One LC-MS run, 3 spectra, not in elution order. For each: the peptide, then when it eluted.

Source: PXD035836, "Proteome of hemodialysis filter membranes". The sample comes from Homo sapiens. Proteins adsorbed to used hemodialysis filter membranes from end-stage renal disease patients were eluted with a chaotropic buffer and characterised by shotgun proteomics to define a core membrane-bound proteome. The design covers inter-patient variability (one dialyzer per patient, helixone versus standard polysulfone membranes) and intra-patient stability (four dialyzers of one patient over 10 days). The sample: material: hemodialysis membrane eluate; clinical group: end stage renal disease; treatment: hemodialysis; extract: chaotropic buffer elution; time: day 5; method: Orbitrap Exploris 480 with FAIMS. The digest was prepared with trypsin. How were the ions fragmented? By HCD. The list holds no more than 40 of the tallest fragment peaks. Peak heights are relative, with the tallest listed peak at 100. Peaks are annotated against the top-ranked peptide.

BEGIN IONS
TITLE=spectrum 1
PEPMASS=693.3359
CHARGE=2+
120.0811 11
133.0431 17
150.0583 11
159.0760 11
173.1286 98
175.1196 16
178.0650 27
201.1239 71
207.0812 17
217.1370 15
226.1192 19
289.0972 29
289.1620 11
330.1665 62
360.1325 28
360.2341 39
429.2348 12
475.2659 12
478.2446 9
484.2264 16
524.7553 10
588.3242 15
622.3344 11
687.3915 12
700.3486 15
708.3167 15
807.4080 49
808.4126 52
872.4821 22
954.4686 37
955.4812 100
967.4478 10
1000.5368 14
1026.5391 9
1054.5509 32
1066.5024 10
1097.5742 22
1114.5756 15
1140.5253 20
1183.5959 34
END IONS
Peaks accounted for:
150.0583  y1+
207.0812  y2+
700.3486  y7+
1026.5391  y10+
1097.5742  y11+
289.0972  b2+
360.1325  b3+
967.4478  b9+
484.2264  b9++
1066.5024  b10+
524.7553  b10-H2O++
133.0431  a1+
Peptide candidates:
- C[Carbamidomethyl]QAVQVHGSVLGM [almost certain, 99%]
Recorded at 55.4 min

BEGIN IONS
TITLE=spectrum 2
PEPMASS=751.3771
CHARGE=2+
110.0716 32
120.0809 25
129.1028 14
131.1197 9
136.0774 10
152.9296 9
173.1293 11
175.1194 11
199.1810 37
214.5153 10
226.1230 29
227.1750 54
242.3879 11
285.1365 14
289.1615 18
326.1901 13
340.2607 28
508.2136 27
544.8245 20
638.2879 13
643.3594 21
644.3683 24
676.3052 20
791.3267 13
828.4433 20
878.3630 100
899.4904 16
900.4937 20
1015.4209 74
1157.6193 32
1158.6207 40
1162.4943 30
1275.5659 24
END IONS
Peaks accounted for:
175.1194  y1+
289.1615  y2+
676.3052  y6+
791.3267  y7+
878.3630  y8+
1015.4209  y9+
508.2136  y9++
1162.4943  y10+
1275.5659  y11+
638.2879  y11++
227.1750  b2+
340.2607  b3+
199.1810  a2+
285.1365  internal-FH
110.0716  Imm-H
120.0809  Imm-F
Peptide candidates:
- LILFHSDNSGENR [almost certain, 99%]
Recorded at 43.4 min

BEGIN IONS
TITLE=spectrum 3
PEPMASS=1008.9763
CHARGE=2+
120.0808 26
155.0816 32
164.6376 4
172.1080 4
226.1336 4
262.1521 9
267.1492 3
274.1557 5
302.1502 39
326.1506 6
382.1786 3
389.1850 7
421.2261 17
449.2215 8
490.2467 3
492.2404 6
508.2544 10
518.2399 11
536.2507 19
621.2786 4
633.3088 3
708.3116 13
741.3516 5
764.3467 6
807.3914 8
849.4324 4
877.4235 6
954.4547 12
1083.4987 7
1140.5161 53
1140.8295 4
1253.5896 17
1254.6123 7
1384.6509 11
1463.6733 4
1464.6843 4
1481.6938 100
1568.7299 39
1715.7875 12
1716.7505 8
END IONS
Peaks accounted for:
262.1521  y2+
492.2404  y4+
621.2786  y5+
708.3116  y6+
807.3914  y7+
954.4547  y8+
1083.4987  y9+
1140.5161  y10+
1253.5896  y11+
1384.6509  y12+
1481.6938  y13+
741.3516  y13++
1568.7299  y14+
1715.7875  y15+
155.0816  b2+
302.1502  b3+
449.2215  b4+
536.2507  b5+
633.3088  b6+
764.3467  b7+
877.4235  b8+
1463.6733  y13-H2O+
1464.6843  y13-NH3+
518.2399  b5-H2O+
274.1557  a3+
421.2261  a4+
508.2544  a5+
849.4324  a8+
382.1786  internal-FFS
120.0808  Imm-F
Peptide candidates:
- PGFFSPMLGEFVSETESR [almost certain, 99%]
Recorded at 99.5 min